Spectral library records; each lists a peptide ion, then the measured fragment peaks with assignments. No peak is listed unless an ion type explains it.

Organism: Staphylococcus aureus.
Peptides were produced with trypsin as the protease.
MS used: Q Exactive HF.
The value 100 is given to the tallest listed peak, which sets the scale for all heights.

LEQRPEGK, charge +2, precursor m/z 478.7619
70.0659=7 (P immonium)
84.0450=9 (E-H2O immonium)
84.0814=30 (K-NH3 immonium)
86.0971=100 (L/I immonium)
101.0715=6 (Q immonium)
102.0555=8 (E immonium)
129.1025=26 (y1-H2O)
130.0865=16 (y1-NH3)
147.1130=22 (y1)
186.1240=5 (y2-H2O)
187.1082=2 (y2-NH3)
204.1346=19 (y2)
215.1393=30 (a2)
225.1236=7 (b2-H2O)
227.1028=2 (int. PE)
243.1340=7 (b2)
285.1670=5 (int. QR)
315.1669=3 (y3-H2O)
349.1864=2 (y6-NH3++)
357.6989=4 (y6++)
412.2198=3 (y4-H2O)
413.2148=5 (y7-H2O++)
414.2095=3 (int. EQR)
422.2194=5 (y7++)
430.2300=6 (y4)
511.2623=4 (int. EQRP)
527.2944=4 (b4)
696.3790=5 (y6-H2O)
714.3898=18 (y6)
725.3950=4 (a6)
753.3896=5 (b6)
825.4246=3 (y7-H2O)
843.4325=11 (y7)
Estimated confidence: 99%

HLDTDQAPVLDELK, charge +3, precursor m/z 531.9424
110.0717=100 (H immonium)
129.1024=61 (y1-H2O)
130.0865=32 (y1-NH3)
147.1129=53 (y1)
223.1556=42 (a2)
251.1505=70 (b2)
260.1971=37 (y2)
310.2129=12 (int. PVL)
348.1670=20 (b3-H2O)
358.1607=33 (int. LDE)
366.1776=22 (b3)
371.2287=22 (y3-H2O)
389.2394=13 (y3)
425.2393=29 (int. PVLD)
449.2148=17 (b4-H2O)
467.2248=20 (b4)
504.2666=20 (y4)
554.2827=19 (int. PVLDE)
564.2404=13 (b5-H2O)
582.2515=62 (b5)
606.3087=13 (y11-NH3++)
617.3501=39 (y5)
710.3112=34 (b6)
716.4195=21 (y6)
813.4717=43 (y7)
Estimated confidence: 99%

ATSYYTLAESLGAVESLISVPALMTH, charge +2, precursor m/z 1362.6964
197.1290=4 (int. VP)
201.0874=5 (int. AE)
223.1081=5 (int. SY-CO)
239.1142=8 (y2-H2O)
242.1139=4 (b3-H2O)
251.1037=3 (int. SY)
257.1248=22 (y2)
282.1820=20 (int. PAL)
327.1310=5 (int. YY)
388.1649=10 (y3)
405.1768=4 (b4-H2O)
413.2219=9 (int. PALM)
415.2190=4 (int. TLAE)
501.2493=6 (y4)
514.2707=15 (int. PALMT)
651.3303=12 (y6-H2O)
669.3403=100 (y6)
768.4067=8 (y7)
782.3701=9 (b7-H2O)
800.3828=5 (b7)
853.4078=6 (b8-H2O)
855.4377=15 (y8)
871.4185=4 (b8)
968.5196=6 (y9)
1168.6378=3 (y11)
1396.7518=4 (y13)
1524.8046=6 (y15)
1724.9192=3 (y17)
Estimated confidence: 99%

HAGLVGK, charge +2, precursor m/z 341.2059
72.0815=21 (V immonium)
84.0814=41 (K-NH3 immonium)
86.0970=12 (L/I immonium)
101.1079=3 (K immonium)
110.0717=100 (H immonium)
129.1025=34 (y1-H2O)
130.0865=21 (y1-NH3)
143.1183=1 (int. GL-CO)
147.1130=14 (y1)
171.1134=2 (int. GL)
181.1086=12 (a2)
186.1239=8 (y2-H2O)
187.1080=5 (y2-NH3)
204.1345=24 (y2)
209.1035=28 (b2)
242.1501=8 (int. AGL)
248.1144=8 (b3-H2O)
266.1250=16 (b3)
270.1818=1 (int. GLV)
303.2026=7 (y3)
351.2140=13 (a4)
361.1993=1 (b4-H2O)
379.2089=19 (b4)
450.2823=3 (a5)
473.3084=2 (y5)
478.2777=2 (b5)
544.3454=3 (y6)
Estimated confidence: 99%

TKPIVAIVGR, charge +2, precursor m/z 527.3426
74.0607=8 (a1)
84.0814=56 (K-NH3 immonium)
86.0970=55 (L/I immonium)
175.1192=16 (y1)
212.1387=10 (b2-H2O)
230.1501=19 (b2)
232.1405=5 (y2)
284.1966=8 (int. IVA)
310.2125=16 (int. PIV)
314.1817=6 (y3-NH3)
331.2088=8 (y3)
381.2497=23 (int. PIVA)
412.7714=6 (y8++)
444.2933=12 (y4)
494.3339=7 (int. PIVAI)
515.3303=41 (y5)
614.3987=78 (y6)
727.4831=18 (y7)
824.5356=100 (y8)
Estimated confidence: 99%